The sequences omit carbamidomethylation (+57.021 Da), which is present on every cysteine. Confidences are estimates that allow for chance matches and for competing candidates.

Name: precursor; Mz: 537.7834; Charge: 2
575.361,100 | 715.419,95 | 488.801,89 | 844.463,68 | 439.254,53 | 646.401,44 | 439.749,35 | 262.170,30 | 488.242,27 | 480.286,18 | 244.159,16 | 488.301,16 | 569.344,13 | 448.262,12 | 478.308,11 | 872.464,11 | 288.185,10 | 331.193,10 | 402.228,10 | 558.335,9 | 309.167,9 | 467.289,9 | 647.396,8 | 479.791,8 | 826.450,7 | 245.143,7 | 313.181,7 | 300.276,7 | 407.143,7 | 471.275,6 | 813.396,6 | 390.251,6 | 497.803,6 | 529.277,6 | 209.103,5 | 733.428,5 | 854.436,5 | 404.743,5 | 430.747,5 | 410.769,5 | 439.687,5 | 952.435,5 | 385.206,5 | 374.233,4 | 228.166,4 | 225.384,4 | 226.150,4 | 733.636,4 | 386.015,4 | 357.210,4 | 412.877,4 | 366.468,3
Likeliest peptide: K(+4.03)ES(+79.97)APPSLR(+6.02) (confident, 99%)
Calculated monoisotopic mass: 1073.5516 Da | Precursor error: +0.6 ppm | Share of listed intensity explained: 49% | Bonds covered: 4 of 8 | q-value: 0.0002 | Precursor neutral mass: 1073.552 Da | Order taken from the database: K1-E2, P6-R9
Ion assignments: 244.159 (b2-H2O), 245.143 (b2-NH3), 262.170 (b2), 288.185 (y5 2+), 331.193 (b3-H3PO4), 402.228 (b4-H3PO4), 478.308 (y4), 558.335 (y5-NH3), 575.361 (y5), 646.401 (y6), 715.419 (y7-H3PO4), 813.396 (y7), 844.463 (y8-H3PO4)

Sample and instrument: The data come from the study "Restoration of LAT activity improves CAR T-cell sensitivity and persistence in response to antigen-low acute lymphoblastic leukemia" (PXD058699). The specimen is from Homo sapiens. Conditions of this sample: strain: Jurkat (CD22BBz CAR clone) co-incubated with NALM6; material: cells; time: 15 min co-incubation; extract: phosphopeptides (TiO2 and Fe-NTA enrichment); fraction: high pH fraction 5. Digestion: trypsin. Fragmentation was carried out by HCD, with Q Exactive HF-X as the instrument.